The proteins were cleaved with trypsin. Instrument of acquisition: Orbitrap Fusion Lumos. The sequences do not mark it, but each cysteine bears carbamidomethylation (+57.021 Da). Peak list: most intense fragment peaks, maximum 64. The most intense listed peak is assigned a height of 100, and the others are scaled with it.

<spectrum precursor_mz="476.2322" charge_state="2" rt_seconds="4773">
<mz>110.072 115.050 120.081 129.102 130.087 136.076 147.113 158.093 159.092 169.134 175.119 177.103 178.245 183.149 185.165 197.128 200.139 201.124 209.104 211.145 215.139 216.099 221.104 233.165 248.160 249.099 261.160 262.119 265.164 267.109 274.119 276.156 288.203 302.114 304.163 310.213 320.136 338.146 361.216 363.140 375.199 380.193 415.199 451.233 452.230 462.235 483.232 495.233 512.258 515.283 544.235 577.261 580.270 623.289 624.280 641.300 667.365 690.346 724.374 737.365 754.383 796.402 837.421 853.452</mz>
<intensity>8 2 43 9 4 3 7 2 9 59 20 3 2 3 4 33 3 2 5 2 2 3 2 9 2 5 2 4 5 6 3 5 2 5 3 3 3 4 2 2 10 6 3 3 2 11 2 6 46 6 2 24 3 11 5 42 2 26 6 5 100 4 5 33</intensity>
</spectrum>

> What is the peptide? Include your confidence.
- GGFLDWEK [99%]

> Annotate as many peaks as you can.
ion	m/z
imm. F	120.081
y(5)	690.346
y(4)	577.261
y(3)	462.235
b(4)	375.199
imm. W	159.092
y(1)-H2O	129.102
y(1)	147.113
y(2)	276.156
y(6)	837.421
b(3)	262.119
y(1)-NH3	130.087
internal LDW	415.199
b(2)	115.050

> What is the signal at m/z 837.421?
The peak at m/z 837.421 belongs to y(6), i.e. the last 6 residues (FLDWEK), charge 1+.

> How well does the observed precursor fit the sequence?
m/z (calc) = 476.2322; error = +0.1 ppm.

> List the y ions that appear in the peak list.
y1, y2, y3, y4, y5 and y6.

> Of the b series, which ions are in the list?
b2, b3 and b4.